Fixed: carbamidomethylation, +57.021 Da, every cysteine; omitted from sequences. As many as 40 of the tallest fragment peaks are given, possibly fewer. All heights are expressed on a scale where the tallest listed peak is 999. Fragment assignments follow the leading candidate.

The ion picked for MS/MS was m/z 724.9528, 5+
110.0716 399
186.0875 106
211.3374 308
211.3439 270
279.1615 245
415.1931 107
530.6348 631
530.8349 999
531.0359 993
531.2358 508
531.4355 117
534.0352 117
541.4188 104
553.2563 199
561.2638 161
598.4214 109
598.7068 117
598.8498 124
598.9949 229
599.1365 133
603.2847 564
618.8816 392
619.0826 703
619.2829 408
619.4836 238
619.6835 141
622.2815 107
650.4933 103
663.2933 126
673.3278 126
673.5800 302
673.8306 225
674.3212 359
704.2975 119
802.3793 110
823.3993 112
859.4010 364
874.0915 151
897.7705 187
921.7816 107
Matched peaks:
m/z 603.2847: y6
m/z 674.3212: y7 +A
m/z 802.3793: y8 +Q
m/z 859.4010: y9 +G
m/z 823.3993: b16^2
m/z 415.1931: y4-NH3
m/z 110.0716: imm. H
Proposed peptides: {"LIHHGVHHGANQAGSEAGKFGQGVDNAAGQAGNEAGR as its M+1 isotope": "weak"}
Precursor neutral mass: 3619.728 Da (M+1 peak)

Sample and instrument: Species sampled: Homo sapiens. Sample conditions: strain: U2OS; material: cells; extract: SUMO-modified peptides enriched; method: Q Exactive HF, fractionated; fraction: fraction 5. The digesting enzyme was trypsin. For these spectra the fragmentation method was HCD.